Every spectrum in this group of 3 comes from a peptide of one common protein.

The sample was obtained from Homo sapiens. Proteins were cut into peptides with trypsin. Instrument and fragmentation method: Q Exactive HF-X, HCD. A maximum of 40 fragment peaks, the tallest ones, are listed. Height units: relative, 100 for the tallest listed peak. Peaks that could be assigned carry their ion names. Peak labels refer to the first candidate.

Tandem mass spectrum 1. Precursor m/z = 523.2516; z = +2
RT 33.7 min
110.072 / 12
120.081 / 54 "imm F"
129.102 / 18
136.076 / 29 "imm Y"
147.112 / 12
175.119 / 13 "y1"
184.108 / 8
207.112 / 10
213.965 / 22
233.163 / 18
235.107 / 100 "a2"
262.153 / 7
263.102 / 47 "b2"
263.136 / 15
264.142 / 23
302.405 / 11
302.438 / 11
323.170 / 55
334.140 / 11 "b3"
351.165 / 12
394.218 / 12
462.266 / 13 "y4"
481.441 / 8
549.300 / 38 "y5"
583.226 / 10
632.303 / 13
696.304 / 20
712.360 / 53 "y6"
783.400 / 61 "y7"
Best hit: DFAYSSTVR
How sure: 99%
Lower-ranked matches: none in contention

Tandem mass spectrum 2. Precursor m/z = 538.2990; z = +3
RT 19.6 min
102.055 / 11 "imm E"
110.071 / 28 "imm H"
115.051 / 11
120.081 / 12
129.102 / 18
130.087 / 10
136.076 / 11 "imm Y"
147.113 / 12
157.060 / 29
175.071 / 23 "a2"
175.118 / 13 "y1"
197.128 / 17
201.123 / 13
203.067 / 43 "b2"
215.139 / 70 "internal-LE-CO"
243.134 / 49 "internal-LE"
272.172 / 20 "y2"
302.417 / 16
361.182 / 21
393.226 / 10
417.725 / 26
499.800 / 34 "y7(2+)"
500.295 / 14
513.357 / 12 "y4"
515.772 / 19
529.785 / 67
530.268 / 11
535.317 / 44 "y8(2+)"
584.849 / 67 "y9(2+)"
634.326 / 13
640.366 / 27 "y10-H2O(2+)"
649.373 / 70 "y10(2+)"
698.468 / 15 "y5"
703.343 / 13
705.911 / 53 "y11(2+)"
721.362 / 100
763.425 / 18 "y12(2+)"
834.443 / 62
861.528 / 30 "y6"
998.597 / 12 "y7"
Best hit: SDLEVAHYK[Carbamidomethyl]LKPR
How sure: 85%
Lower-ranked matches: none in contention

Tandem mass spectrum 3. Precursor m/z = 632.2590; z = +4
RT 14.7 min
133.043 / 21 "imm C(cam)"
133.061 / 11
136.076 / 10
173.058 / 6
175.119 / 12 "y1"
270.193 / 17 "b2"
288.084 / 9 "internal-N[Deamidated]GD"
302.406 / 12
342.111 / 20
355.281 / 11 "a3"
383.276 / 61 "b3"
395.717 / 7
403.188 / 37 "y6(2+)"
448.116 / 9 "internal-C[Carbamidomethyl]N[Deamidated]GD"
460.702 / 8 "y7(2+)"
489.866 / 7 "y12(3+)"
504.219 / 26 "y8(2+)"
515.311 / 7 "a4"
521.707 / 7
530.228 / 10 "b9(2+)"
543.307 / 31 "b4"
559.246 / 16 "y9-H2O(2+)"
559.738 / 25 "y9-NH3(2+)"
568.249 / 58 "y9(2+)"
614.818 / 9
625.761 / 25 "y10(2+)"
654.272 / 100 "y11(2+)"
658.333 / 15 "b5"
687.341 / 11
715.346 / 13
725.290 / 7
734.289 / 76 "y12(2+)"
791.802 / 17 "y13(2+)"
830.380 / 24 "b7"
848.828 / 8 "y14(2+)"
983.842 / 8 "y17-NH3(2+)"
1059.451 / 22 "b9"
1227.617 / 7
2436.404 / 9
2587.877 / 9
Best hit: RLLC[Carbamidomethyl]N[Deamidated]GDNDC[Carbamidomethyl]GDQSDEANC[Carbamidomethyl]RR
How sure: 99%
Lower-ranked matches: none in contention

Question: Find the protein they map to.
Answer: Complement component C8 beta chain (C8B, P07358).

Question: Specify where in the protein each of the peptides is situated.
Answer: RLLCNGDNDCGDQSDEANCRR (137-157), SDLEVAHYKLKPR (297-309), DFAYSSTVR (478-486).

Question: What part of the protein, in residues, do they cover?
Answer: Sequence coverage: 43/591 residues, 7%.